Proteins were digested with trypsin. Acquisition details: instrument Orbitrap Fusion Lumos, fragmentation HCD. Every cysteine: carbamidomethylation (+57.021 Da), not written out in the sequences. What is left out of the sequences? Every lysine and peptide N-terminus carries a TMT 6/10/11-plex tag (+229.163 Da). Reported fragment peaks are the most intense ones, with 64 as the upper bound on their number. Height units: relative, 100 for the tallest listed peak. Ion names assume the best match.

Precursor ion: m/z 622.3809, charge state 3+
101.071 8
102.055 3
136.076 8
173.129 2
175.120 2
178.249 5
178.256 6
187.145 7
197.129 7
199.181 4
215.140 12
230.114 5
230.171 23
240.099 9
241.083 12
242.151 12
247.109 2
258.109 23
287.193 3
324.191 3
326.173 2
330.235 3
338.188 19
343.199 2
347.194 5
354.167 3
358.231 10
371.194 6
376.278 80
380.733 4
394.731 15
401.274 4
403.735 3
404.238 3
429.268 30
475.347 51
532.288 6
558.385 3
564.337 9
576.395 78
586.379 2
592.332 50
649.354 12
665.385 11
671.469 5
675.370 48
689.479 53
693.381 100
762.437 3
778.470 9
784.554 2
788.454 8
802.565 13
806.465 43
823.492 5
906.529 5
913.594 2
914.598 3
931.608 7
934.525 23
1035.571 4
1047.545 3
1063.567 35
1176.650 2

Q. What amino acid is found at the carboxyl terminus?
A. Lysine, K.

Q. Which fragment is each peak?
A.
101.071  immonium Q
102.055  immonium E
136.076  immonium Y
187.145  internal TL-CO
197.129  internal TL-H2O
215.140  internal TL
230.114  internal QE-CO
230.171  intact tag
240.099  internal QE-H2O
242.151  internal LQ
258.109  internal QE
287.193  b1
330.235  a2
343.199  internal TLQ
358.231  b2
371.194  internal LQE
376.278  y1
401.274  a3
429.268  b3
475.347  y2
558.385  y3-H2O
564.337  a4
576.395  y3
592.332  b4
665.385  a5
671.469  y4-H2O
675.370  b5-H2O
689.479  y4
693.381  b5
778.470  a6
784.554  y5-H2O
788.454  b6-H2O
802.565  y5
806.465  b6
906.529  a7
913.594  y6-H2O
931.608  y6
934.525  b7
1035.571  a8
1063.567  b8
1176.650  b9

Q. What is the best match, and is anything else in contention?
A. GAAYTLQEILTVK [99%]